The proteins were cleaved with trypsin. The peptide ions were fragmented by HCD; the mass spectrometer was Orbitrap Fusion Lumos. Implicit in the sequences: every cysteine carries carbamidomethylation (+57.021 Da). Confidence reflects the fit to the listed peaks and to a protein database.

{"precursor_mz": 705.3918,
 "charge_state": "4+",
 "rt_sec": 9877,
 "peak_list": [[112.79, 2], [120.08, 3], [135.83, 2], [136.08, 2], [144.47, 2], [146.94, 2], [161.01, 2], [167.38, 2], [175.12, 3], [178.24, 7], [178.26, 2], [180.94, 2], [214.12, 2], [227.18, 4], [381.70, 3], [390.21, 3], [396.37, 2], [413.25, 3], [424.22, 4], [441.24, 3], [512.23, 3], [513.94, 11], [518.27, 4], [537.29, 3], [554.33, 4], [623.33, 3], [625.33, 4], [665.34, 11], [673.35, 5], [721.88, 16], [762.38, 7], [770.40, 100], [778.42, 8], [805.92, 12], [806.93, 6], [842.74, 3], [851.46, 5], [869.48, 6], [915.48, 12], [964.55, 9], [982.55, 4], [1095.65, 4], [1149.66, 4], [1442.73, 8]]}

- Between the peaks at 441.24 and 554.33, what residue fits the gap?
  The residue matching the gap of 113.09 is leucine or isoleucine (L/I), residue mass 113.08.

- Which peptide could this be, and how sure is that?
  {"AAANILIDSILLAPPTSELHIFQGSAR": "99%"}

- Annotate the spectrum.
  120.08 (imm F), 175.12 (y1), 214.12 (b3), 227.18 (int IL), 390.21 (y4), 413.25 (a5), 424.22 (b5-NH3), 441.24 (b5), 513.94 (y14+++), 518.27 (y5), 554.33 (b6), 665.34 (y6), 673.35 (y12++), 721.88 (y13++), 770.40 (y14++), 778.42 (y7), 805.92 (y15++), 851.46 (b9-H2O), 869.48 (b9), 915.48 (y8), 964.55 (b10-H2O), 982.55 (b10), 1095.65 (b11), 1442.73 (y13)

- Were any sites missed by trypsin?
  Missed sites: 0.

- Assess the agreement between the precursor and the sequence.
  We calculate m/z 705.3920, so the error is -0.3 ppm.

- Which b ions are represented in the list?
  b3, b5, b6, b9, b10 and b11.